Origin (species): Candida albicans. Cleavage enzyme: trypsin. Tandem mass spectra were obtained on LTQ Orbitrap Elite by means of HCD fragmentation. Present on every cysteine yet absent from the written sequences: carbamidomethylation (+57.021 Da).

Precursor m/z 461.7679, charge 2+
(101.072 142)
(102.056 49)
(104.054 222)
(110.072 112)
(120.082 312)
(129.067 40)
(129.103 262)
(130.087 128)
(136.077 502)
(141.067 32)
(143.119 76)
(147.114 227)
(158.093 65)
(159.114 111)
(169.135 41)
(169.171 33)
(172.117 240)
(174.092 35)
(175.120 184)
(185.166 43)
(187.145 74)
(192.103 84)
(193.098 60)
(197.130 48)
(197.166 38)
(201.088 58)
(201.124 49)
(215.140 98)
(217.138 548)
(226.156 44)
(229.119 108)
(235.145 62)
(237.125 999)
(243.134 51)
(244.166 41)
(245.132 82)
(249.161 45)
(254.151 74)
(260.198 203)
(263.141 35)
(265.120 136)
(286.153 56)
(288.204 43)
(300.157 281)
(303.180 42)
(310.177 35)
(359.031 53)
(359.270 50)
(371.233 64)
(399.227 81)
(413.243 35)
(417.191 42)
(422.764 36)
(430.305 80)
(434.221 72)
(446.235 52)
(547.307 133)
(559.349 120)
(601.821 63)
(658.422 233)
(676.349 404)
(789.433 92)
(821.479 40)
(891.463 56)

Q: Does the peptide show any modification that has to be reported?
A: None.

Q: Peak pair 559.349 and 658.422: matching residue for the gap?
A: They sit 99.073 apart, and that matches valine (V) (residue mass 99.068).

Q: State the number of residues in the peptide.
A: Its length is 8 residues.

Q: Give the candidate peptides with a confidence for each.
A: TYVEAVLK
Certainty: 99%

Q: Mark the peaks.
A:
imm E 102.06
y1-H2O+ 129.10
y1-NH3+ 130.09
imm Y 136.08
y1+ 147.11
a2+ 237.13
y2+ 260.20
b2+ 265.12
int. VEA 300.16
y3+ 359.27
int. VEAV 399.23
int. EAVL 413.24
y4+ 430.31
y5+ 559.35
y6+ 658.42
y7+ 821.48
Probably co-isolated: MIEIMQR (2+), giving y1+ 175.12, b2+ 245.13, y2+ 303.18, y3+ 434.22, y4+ 547.31, y5+ 676.35, y6+ 789.43